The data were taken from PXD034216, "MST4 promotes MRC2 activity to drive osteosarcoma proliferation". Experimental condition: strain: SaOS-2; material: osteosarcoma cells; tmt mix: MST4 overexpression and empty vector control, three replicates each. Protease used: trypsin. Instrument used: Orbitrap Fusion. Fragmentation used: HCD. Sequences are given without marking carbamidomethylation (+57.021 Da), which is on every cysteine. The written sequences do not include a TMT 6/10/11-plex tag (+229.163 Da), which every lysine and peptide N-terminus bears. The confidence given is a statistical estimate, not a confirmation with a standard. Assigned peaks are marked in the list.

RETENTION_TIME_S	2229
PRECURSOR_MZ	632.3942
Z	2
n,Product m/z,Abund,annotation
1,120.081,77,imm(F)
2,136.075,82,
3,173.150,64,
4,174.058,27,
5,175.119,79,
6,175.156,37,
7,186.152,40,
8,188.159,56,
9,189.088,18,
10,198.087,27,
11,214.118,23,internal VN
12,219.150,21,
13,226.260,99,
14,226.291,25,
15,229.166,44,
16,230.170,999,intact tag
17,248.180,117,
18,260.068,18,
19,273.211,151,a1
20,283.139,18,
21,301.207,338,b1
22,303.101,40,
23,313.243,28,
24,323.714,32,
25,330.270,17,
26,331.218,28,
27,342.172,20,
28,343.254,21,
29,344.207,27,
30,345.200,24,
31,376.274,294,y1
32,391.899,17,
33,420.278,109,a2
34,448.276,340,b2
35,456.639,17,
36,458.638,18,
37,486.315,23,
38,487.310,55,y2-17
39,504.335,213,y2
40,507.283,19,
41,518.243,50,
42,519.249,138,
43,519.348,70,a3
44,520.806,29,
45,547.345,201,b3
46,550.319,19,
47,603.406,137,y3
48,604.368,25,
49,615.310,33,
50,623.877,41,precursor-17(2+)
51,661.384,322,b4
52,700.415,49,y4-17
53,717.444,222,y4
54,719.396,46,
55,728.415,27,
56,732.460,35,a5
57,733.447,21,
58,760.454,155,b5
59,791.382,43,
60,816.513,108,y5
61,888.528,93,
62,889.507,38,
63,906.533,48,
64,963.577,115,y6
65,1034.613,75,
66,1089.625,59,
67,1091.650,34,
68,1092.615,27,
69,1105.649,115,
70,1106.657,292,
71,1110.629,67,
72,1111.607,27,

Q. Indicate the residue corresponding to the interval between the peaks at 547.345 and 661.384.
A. Peak-to-peak difference 114.039; matches asparagine (N), residue mass 114.043.

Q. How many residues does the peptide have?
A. 7 amino acid residues.

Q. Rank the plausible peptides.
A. AFVNVQK
Match probability: 0.99